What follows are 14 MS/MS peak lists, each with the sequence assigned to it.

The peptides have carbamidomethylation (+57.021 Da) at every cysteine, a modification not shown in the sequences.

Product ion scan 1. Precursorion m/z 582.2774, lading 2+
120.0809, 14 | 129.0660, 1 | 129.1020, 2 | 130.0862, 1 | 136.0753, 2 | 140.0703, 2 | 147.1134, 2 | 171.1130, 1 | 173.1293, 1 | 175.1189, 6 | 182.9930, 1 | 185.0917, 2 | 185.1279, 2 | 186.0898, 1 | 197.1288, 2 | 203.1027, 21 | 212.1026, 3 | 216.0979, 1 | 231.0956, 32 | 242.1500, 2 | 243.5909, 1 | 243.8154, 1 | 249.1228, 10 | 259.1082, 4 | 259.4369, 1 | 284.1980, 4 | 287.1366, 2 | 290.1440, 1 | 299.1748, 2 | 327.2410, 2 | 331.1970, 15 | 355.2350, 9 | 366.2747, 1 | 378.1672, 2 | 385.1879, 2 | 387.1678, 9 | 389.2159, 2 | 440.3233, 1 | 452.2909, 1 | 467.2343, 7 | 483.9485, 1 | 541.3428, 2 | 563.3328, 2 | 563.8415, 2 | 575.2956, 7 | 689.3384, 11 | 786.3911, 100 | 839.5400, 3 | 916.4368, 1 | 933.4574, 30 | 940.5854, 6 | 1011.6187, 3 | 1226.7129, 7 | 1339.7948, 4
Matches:
  TEFPNWVDR - 99%
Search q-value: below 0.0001
Observed mass: 1162.540 Da
Fragment assignments:
imm F 120.0809
y1 175.1189
a2 203.1027
int. PN 212.1026
b2 231.0956
y2 290.1440
b3 378.1672
y6-NH3(2+) 385.1879
y3 389.2159
y7(2+) 467.2343
y4 575.2956
y5 689.3384
y6 786.3911
y7-NH3 916.4368
y7 933.4574

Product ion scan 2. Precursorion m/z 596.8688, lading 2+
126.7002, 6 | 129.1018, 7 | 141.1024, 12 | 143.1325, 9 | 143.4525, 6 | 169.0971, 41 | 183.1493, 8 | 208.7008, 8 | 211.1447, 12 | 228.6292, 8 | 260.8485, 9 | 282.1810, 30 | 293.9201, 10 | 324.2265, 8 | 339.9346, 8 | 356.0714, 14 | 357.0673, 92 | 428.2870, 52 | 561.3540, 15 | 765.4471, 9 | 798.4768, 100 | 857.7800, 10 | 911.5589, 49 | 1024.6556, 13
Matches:
  APLLDAALPALK - 90%
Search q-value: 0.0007
Observed mass: 1191.723 Da
Fragment assignments:
y1-H2O 129.1018
a2 141.1024
b2 169.0971
int. PL-CO 183.1493
int. PL 211.1447
b3 282.1810
int. PLL 324.2265
y4 428.2870
y11(2+) 561.3540
b8 765.4471
y8 798.4768
y9 911.5589
y10 1024.6556

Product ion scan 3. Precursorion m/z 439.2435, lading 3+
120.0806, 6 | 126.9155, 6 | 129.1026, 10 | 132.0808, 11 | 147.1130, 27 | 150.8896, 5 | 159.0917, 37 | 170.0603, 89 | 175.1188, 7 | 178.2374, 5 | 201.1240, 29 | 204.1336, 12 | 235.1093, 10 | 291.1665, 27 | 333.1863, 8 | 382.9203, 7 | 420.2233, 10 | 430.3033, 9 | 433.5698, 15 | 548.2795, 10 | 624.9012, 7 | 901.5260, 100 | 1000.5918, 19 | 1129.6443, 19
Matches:
  WEVPRFPISGK - 99%
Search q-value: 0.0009
Observed mass: 1314.709 Da
Fragment assignments:
imm F 120.0806
y1-H2O 129.1026
y1 147.1130
imm W 159.0917
int. IS 201.1240
y2 204.1336
y3 291.1665
prec-NH3(3+) 433.5698
b9-NH3(2+) 548.2795
y8 901.5260
y9 1000.5918
y10 1129.6443

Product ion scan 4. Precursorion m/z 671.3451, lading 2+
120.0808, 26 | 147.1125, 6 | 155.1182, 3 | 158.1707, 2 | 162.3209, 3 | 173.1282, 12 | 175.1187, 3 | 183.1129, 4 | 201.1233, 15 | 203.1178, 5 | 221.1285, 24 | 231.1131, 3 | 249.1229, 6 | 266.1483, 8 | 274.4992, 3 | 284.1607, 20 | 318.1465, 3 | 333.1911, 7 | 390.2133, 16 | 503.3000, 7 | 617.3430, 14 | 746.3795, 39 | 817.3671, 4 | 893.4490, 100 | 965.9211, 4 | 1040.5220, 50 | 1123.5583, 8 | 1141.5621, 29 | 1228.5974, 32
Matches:
  LSTFFENLGWK - 99%
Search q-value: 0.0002
Species: Trichoplusia ni
Observed mass: 1340.676 Da
Fragment assignments:
imm F 120.0808
y1 147.1125
a2 173.1282
b2-H2O 183.1129
b2 201.1233
int. TF-CO 221.1285
int. TF-H2O 231.1131
int. TF 249.1229
b3-H2O 284.1607
y2 333.1911
y3 390.2133
y4 503.3000
y5 617.3430
y6 746.3795
y7 893.4490
y8 1040.5220
y9-H2O 1123.5583
y9 1141.5621
y10 1228.5974

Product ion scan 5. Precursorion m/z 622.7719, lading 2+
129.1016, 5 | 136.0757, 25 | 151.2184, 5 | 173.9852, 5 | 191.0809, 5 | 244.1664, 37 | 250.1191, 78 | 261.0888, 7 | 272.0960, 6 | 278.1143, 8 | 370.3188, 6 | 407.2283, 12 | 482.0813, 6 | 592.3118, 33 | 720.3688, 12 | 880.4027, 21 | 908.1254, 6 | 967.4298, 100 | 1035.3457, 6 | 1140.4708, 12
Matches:
  NYSCQGQYPK - 99%
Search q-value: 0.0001
Species: Trichoplusia ni
Observed mass: 1243.529 Da
Fragment assignments:
y1-H2O 129.1016
imm Y 136.0757
y2 244.1664
a2 250.1191
b2-NH3 261.0888
b2 278.1143
y3 407.2283
y5 592.3118
y6 720.3688
y7 880.4027
y8 967.4298

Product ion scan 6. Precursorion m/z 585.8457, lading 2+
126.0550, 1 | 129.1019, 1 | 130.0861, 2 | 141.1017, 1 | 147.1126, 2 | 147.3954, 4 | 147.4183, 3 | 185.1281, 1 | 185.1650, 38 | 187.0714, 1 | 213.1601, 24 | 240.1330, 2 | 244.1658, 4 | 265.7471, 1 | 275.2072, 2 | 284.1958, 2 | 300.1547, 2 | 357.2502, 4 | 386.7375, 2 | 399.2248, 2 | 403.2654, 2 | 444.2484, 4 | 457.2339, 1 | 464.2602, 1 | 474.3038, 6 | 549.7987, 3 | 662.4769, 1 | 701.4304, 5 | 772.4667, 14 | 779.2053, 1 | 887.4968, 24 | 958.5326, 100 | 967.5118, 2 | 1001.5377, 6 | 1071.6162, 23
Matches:
  VLADANLAQKK - 99%
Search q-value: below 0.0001
Species: Trichoplusia ni
Observed mass: 1169.677 Da
Fragment assignments:
y1-H2O 129.1019
y1-NH3 130.0861
y1 147.1126
int. LA 185.1281
a2 185.1650
int. AD 187.0714
b2 213.1601
y2 275.2072
b3 284.1958
int. LAD 300.1547
y7(2+) 386.7375
b4 399.2248
y3 403.2654
y8(2+) 444.2484
y4 474.3038
y6 701.4304
y7 772.4667
y8 887.4968
y9 958.5326
y10 1071.6162

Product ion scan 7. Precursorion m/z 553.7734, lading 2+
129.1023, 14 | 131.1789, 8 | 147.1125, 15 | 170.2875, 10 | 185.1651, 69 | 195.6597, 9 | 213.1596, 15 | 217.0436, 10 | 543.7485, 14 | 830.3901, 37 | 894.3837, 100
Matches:
  VIEENM[+15.9949]DIK - 90%
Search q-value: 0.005
Species: Trichoplusia ni
Observed mass: 1105.532 Da
Fragment assignments:
y1-H2O 129.1023
y1 147.1125
a2 185.1651
b2 213.1596
y7-CH4SO 830.3901
y7 894.3837

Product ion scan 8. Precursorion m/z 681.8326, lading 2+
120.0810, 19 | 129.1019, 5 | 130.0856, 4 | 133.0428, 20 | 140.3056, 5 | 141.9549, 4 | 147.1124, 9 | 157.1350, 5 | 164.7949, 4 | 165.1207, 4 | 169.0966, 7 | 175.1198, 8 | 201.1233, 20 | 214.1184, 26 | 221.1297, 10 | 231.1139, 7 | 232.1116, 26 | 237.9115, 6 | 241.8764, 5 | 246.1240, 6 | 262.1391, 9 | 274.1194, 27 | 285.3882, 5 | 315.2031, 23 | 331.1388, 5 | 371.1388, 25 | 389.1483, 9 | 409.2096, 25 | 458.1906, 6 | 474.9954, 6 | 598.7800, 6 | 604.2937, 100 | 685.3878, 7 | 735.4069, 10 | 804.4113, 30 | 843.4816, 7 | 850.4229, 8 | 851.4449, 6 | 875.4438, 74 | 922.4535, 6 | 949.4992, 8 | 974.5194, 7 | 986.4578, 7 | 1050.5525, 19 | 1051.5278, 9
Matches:
  EVCVASIPSASDK - 99%
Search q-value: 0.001
Species: Trichoplusia ni
Observed mass: 1361.651 Da
Fragment assignments:
y1-H2O 129.1019
y1-NH3 130.0856
imm C(cam) 133.0428
y1 147.1124
a2 201.1233
y2 262.1391
b3-H2O 371.1388
b3 389.1483
int. PSASD 458.1906
y6 604.2937
y8 804.4113
y9 875.4438
y10 974.5194

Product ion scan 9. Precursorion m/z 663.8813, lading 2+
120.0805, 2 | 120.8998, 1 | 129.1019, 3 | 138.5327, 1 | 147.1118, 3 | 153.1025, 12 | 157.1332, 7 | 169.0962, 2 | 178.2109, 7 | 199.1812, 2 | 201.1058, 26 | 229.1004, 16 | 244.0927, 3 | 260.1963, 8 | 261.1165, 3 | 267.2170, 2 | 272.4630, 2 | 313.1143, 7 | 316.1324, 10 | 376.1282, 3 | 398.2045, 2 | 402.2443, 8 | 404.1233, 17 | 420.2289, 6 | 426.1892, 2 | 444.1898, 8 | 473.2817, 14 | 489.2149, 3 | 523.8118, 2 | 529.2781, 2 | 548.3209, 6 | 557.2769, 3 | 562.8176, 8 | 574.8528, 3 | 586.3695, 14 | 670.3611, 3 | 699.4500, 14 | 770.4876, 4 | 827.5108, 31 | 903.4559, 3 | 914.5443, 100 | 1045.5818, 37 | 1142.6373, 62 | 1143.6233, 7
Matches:
  LAPMSGALLAGLGR - 99%
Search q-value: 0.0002
Observed mass: 1325.748 Da
Fragment assignments:
a2 157.1332
int. AP 169.0962
int. PM-CO 201.1058
int. PM 229.1004
int. PMS 316.1324
y4 402.2443
int. PMSGA 444.1898
y5 473.2817
a6 529.2781
b6 557.2769
y12-H2O(2+) 562.8176
y6 586.3695
y7 699.4500
y8 770.4876
y9 827.5108
y10 914.5443
y11 1045.5818
y12 1142.6373

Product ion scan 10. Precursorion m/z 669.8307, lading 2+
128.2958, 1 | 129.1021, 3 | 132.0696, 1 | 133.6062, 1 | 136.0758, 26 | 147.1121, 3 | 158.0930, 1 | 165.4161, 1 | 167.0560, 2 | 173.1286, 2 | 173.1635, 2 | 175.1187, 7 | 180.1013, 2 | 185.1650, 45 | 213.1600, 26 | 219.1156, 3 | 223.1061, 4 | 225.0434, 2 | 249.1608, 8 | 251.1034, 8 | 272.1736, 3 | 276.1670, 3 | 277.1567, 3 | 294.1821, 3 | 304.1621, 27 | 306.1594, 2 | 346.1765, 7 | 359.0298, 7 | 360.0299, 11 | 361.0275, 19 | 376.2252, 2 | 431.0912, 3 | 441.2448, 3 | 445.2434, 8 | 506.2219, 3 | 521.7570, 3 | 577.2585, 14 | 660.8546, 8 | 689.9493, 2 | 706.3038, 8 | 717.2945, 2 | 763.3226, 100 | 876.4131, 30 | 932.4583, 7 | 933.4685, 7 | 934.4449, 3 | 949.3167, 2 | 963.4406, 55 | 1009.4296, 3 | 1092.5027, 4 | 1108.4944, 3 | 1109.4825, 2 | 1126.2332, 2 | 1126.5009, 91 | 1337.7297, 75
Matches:
  VIYSIGEASDER - 99%
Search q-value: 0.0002
Species: Trichoplusia ni
Observed mass: 1337.647 Da
Fragment assignments:
imm Y 136.0758
y1-NH3 158.0930
y1 175.1187
a2 185.1650
b2 213.1600
int. YS-CO 223.1061
int. IY-CO 249.1608
int. YS 251.1034
int. IY 277.1567
y2 304.1621
b3 376.2252
b4-H2O 445.2434
y4 506.2219
y5 577.2585
y6 706.3038
y7 763.3226
y8 876.4131
y9 963.4406
y10-H2O 1108.4944
y10-NH3 1109.4825
y10 1126.5009

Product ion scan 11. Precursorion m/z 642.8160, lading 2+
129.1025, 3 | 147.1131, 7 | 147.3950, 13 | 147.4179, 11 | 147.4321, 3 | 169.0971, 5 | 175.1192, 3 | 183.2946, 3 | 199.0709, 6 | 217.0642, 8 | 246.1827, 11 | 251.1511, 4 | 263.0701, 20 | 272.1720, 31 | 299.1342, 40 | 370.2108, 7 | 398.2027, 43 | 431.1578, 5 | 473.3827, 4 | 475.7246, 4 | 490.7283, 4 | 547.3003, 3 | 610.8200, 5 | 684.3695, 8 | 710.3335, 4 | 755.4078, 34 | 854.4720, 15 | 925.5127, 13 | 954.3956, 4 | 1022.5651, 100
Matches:
  M[+15.9949]DPAVAHVDSVK - 99%
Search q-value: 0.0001
Species: Trichoplusia ni
Observed mass: 1283.617 Da
Fragment assignments:
y1-H2O 129.1025
y1 147.1131
int. PA 169.0971
b2-CH4SO 199.0709
y2 246.1827
b2 263.0701
b4 431.1578
prec-CH4SO(2+) 610.8200
y6 684.3695
y7 755.4078
y8 854.4720
y9 925.5127
y10 1022.5651

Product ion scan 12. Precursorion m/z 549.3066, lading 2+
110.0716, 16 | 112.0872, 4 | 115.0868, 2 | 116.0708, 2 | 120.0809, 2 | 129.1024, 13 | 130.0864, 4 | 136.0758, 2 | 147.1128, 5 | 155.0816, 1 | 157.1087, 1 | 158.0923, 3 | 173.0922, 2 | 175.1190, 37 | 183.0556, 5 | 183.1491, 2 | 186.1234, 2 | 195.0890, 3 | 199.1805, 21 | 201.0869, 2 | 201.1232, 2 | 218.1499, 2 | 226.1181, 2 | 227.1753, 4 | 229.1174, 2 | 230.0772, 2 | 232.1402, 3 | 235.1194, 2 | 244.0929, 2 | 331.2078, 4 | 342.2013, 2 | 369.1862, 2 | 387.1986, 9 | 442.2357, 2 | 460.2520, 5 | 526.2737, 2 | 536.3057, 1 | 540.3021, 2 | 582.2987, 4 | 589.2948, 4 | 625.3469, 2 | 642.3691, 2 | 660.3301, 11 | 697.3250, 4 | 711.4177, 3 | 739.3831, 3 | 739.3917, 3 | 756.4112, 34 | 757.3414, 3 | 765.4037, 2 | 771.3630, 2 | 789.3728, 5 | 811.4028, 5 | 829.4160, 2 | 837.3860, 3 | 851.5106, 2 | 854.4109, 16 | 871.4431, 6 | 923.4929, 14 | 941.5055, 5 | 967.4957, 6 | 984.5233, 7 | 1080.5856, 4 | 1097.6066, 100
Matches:
  IIDNVRPDR - 99%
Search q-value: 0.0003
Observed mass: 1096.599 Da
Fragment assignments:
imm R-NH3 112.0872
y1-H2O 157.1087
y1-NH3 158.0923
y1 175.1190
a2 199.1805
int. ID-CO 201.1232
b2 227.1753
int. ID 229.1174
int. DN 230.0772
b3 342.2013
y3-H2O 369.1862
y3 387.1986
y4-NH3 526.2737
prec-H2O(2+) 540.3021
y5-NH3 625.3469
y5 642.3691
b6 711.4177
y6-NH3 739.3831
y6 756.4112
y7-NH3 854.4109
y7 871.4431
b8 923.4929
y8-NH3 967.4957
y8 984.5233
prec 1097.6066

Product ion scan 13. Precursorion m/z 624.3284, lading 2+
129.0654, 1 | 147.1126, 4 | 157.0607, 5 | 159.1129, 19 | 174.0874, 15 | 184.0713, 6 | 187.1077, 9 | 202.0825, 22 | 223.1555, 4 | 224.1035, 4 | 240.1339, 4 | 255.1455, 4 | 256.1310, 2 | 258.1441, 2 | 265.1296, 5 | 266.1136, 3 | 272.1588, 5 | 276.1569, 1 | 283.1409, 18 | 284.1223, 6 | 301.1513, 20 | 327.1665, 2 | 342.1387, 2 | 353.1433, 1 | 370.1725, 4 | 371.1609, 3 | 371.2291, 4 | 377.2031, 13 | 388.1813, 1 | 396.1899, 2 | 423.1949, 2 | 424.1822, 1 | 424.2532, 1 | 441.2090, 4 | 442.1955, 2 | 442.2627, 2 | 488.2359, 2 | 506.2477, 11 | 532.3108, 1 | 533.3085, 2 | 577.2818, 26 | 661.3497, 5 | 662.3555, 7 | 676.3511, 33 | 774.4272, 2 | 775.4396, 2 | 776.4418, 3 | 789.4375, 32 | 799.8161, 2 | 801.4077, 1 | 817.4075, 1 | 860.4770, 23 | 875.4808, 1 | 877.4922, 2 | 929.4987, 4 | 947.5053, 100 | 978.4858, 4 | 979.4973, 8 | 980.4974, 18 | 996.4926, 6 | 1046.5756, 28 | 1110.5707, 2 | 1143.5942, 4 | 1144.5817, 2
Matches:
  NSVSAIVAETEK - 99%
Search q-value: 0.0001
Observed mass: 1246.642 Da
Fragment assignments:
y1 147.1126
int. SV-CO 159.1129
a2 174.0874
b2-H2O 184.0713
int. SV 187.1077
b2 202.0825
y2-H2O 258.1441
int. SAI 272.1588
y2 276.1569
b3-H2O 283.1409
b3-NH3 284.1223
b3 301.1513
b4-H2O 370.1725
b4-NH3 371.1609
int. VSAI 371.2291
y3 377.2031
b4 388.1813
b5-H2O 441.2090
b5-NH3 442.1955
y4-H2O 488.2359
y4 506.2477
y5 577.2818
y6 676.3511
y7 789.4375
y8 860.4770
y9-H2O 929.4987
y9 947.5053
y10 1046.5756

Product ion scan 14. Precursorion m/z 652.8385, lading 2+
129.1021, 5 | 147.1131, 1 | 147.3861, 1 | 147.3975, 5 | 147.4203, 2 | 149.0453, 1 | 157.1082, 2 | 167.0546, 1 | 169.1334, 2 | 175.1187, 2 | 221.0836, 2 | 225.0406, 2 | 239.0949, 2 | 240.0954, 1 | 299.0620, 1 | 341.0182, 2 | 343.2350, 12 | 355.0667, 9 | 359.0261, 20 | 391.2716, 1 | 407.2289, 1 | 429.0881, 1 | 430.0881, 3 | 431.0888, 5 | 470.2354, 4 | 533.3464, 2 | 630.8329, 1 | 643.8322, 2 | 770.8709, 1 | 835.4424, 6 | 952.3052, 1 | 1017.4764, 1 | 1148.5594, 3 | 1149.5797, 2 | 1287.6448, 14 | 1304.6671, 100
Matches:
  RPTDASAGNFLR - 90%
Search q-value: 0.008
Species: Trichoplusia ni
Observed mass: 1303.662 Da
Fragment assignments:
y1-H2O 157.1082
y1 175.1187
b4 470.2354
prec-H2O(2+) 643.8322
y8 835.4424
b10 1017.4764
y11 1148.5594
prec 1304.6671

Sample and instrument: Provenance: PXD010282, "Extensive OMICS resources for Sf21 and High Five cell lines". The study covers Spodoptera frugiperda and Trichoplusia ni. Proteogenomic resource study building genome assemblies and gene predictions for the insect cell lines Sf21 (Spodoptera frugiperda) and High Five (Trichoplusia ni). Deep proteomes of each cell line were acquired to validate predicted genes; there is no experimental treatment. Peptides were produced with trypsin as the protease. Charge deconvolution was applied to those fragments whose charge was readable.